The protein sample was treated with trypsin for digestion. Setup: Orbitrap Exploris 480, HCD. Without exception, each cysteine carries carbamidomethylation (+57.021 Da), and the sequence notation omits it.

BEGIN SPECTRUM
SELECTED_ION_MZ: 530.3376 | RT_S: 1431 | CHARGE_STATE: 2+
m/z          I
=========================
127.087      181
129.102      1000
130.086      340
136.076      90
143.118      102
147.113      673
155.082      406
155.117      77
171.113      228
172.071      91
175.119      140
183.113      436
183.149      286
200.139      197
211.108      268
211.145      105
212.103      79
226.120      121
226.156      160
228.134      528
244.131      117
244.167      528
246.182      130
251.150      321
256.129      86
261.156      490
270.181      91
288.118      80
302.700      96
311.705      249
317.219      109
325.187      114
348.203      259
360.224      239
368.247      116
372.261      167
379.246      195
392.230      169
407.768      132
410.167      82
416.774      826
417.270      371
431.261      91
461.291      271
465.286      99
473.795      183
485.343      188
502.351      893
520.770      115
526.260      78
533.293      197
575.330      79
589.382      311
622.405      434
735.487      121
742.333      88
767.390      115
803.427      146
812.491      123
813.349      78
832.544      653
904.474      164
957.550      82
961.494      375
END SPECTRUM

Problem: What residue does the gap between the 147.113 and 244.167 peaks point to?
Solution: It works out to 97.054, which fits proline (P) (residue mass 97.053).

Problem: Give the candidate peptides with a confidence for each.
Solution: LNPLHLKPK
Assignment confidence: very high

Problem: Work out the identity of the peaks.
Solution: y1-H2O at 129.102; y7^2 at 416.774; y1 at 147.113; y7 at 832.544; y2 at 244.167; b2 at 228.134; y5 at 622.405; y1-NH3 at 130.086; internal-PLHLK at 589.382; b2-NH3 at 211.108; internal-PLH at 348.203; y5^2 at 311.705; a2 at 200.139; internal-HLK at 379.246; y4 at 485.343; y8^2 at 473.795; y3 at 372.261; y2-H2O at 226.156; y6 at 735.487; y6^2 at 368.247; b3 at 325.187; y8-NH3^2 at 465.286; b5 at 575.330

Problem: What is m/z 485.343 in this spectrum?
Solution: Ion y4 is the peak at m/z 485.343: the last 4 residues (LKPK), charge 1+.